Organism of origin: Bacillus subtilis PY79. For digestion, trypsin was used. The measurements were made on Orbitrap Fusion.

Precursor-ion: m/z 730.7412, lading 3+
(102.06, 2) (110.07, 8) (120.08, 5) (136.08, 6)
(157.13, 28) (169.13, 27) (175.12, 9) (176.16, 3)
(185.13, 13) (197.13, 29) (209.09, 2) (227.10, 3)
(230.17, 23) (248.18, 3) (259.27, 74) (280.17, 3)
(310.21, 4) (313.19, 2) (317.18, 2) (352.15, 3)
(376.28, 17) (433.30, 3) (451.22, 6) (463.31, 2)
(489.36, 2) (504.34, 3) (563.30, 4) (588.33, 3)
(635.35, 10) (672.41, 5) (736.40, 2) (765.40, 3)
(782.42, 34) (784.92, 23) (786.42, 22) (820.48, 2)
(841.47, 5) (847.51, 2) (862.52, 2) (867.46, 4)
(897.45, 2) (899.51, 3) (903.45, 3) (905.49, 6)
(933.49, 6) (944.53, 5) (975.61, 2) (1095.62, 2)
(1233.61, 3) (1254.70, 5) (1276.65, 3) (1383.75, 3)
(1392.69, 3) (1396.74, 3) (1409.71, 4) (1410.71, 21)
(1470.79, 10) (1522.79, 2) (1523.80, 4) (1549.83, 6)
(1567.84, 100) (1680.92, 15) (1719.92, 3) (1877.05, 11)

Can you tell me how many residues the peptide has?
17 residues long.

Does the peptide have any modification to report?
Yes. Present: a TMT 6/10/11-plex tag on K10.

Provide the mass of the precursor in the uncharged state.
The calculation (m/z − 1.00728) × 3 returns 2189.202 Da.

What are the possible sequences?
{"ALEPVIPSEK[TMT6plex]DFPYTVR": "99%"}

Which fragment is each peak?
imm(E) = 102.06; imm(F) = 120.08; imm(Y) = 136.08; a2 = 157.13; internal PV-CO = 169.13; y1 = 175.12; b2 = 185.13; internal PV = 197.13; internal EP-H2O = 209.09; internal EP = 227.10; whole tag = 230.17; internal PVI = 310.21; y5 = 635.35; y6-NH3 = 765.40; y6 = 782.42; internal PSEK[TMT6plex]D = 786.42; y7 = 897.45; internal PSEK[TMT6plex]DF = 933.49; y8 = 1254.70; y9 = 1383.75; y10 = 1470.79; y11-H2O = 1549.83; y11 = 1567.84; y12 = 1680.92; y14 = 1877.05

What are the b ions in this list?
b2.

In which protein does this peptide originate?
Polyribonucleotide nucleotidyltransferase (pnp, P50849), residues 411 to 427.